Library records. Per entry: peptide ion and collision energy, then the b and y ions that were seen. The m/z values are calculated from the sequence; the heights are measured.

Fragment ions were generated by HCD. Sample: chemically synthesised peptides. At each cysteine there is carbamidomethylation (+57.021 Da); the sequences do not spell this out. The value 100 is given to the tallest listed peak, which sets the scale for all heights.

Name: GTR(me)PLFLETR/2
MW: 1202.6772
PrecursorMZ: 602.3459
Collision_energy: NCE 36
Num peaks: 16
159.076 4 b2
175.119 23 y1
276.167 100 y2
329.193 14 b3
405.209 4 y3
438.253 9 y7²⁺
515.290 4 b9²⁺
518.293 5 y4
539.330 4 b5
665.362 15 y5
686.398 12 b6
778.446 10 y6
799.482 10 b7
875.499 81 y7
928.525 45 b8
1029.573 4 b9

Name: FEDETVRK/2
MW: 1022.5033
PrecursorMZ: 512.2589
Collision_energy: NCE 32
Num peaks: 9
277.118 19 b2
374.203 10 y6²⁺
392.145 9 b3
402.282 8 y3
438.725 8 y7²⁺
503.330 15 y4
632.373 24 y5
747.400 100 y6
876.442 41 y7

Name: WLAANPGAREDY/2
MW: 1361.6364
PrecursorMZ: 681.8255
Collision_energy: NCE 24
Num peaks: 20
182.081 4 y1
297.108 3 y2
300.171 90 b2
371.208 53 b3
404.185 7 y7²⁺
442.245 18 b4
461.207 4 y8²⁺
469.254 2 b9²⁺
532.244 6 y10²⁺
533.775 2 b10²⁺
556.288 22 b5
582.252 5 y4
591.289 9 b11²⁺
653.289 3 y5
710.310 7 y6
807.363 100 y7
921.406 36 y8
992.443 33 y9
1063.480 89 y10
1176.564 10 y11

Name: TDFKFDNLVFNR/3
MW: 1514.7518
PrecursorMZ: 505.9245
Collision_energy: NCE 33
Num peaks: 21
175.119 13 y1
217.082 13 b2
218.619 2 y3²⁺
268.153 2 y4²⁺
289.162 9 y2
364.150 2 b3
434.695 2 b7²⁺
436.230 100 y3
492.245 2 b4
535.299 62 y4
576.812 6 y9²⁺
639.314 3 b5
648.383 6 y5
650.346 5 y10²⁺
707.859 2 y11²⁺
754.341 5 b6
762.426 4 y6
868.384 20 b7
877.453 4 y7
981.468 7 b8
1024.521 11 y8

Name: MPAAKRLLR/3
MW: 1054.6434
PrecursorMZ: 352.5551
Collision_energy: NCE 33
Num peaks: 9
175.119 31 y1
288.203 7 y2
343.245 2 y5²⁺
378.764 15 y6²⁺
401.287 3 y3
414.282 61 y7²⁺
441.273 1 b8²⁺
462.809 100 y8²⁺
827.557 1 y7